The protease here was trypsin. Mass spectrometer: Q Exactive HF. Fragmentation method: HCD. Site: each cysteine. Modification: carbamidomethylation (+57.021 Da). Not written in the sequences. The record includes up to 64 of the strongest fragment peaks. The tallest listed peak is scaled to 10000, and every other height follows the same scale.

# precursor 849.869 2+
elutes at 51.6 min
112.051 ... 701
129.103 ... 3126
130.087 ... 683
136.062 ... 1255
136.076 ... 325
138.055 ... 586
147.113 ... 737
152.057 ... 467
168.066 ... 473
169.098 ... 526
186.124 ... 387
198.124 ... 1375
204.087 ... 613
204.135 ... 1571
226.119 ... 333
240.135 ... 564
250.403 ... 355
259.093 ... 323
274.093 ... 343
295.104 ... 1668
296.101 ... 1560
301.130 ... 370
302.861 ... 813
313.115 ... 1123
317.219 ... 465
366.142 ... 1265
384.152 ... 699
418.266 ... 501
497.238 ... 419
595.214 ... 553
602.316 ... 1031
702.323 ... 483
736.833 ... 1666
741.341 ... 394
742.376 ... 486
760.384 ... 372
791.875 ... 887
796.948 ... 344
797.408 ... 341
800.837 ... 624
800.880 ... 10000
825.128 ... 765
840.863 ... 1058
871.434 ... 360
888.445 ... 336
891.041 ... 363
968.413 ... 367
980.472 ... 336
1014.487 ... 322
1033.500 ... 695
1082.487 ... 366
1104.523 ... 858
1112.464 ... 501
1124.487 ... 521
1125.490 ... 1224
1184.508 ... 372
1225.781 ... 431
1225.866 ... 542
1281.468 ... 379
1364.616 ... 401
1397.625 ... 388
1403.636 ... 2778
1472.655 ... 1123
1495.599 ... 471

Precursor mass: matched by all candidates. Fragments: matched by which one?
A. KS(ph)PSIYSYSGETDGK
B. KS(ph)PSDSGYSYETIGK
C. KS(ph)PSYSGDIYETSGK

Candidate B.

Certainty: almost certain
Matched peaks: y1-18 129.103 | y1-17 130.087 | Imm-Y 136.076 | y1 147.113 | y2-18 186.124 | b2-98 198.124 | y2 204.135 | b2 296.101 | y3 317.219 | y4 418.266 | b5-98 497.238 | b5 595.214 | y13^2+ 702.323 | y14-98^2+ 736.833 | y7 797.408 | prec-98^2+ 800.880 | prec-18^2+ 840.863 | y10 1104.523 | b11 1281.468 | b13-98 1397.625 | y13 1403.636 | y14-98 1472.655 | b13 1495.599